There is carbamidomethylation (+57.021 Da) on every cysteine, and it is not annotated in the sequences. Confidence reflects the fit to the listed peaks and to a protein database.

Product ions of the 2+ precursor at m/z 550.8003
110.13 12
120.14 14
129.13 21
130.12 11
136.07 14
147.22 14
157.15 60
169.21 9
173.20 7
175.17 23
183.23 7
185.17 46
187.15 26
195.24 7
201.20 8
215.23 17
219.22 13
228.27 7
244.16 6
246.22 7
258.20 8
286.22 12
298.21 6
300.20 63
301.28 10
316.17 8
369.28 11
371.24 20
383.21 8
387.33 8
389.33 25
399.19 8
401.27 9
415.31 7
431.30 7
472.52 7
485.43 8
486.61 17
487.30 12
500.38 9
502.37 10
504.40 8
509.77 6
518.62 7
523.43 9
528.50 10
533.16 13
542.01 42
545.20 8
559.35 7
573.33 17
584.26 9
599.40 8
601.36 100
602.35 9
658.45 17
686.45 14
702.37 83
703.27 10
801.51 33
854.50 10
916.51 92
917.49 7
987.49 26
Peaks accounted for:
157.15	a2 or y1-18
175.17	y1
185.17	b2
300.20	b3
371.24	a4 or y3-18
389.33	y3
399.19	b4
401.27	y7^2+
485.43	y9-18^2+
487.30	y4-17
500.38	b5
504.40	y4
542.01	parent-18^2+
601.36	y5
602.35	y5 13C
702.37	y6
703.27	y6 13C
801.51	y7
916.51	y8
917.49	y8 13C
987.49	y9
Rank 1: LADVTPDTIR
Posterior probability: 99%
Competing matches: nothing close
Formula: C47H81N13O17
Explained intensity: 60%
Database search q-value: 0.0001
Precursor neutral mass: 1099.586 Da
Residues the ladder does not order: T8-I9

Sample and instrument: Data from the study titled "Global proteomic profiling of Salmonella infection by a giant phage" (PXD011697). The sample: organism: Salmonella enterica serovar Typhimurium; material: cells; medium: M9CA medium with glucose. Proteolysis was carried out with trypsin. Instrument used: Orbitrap Fusion Lumos. Expect fragment mass errors of up to 0.5 m/z.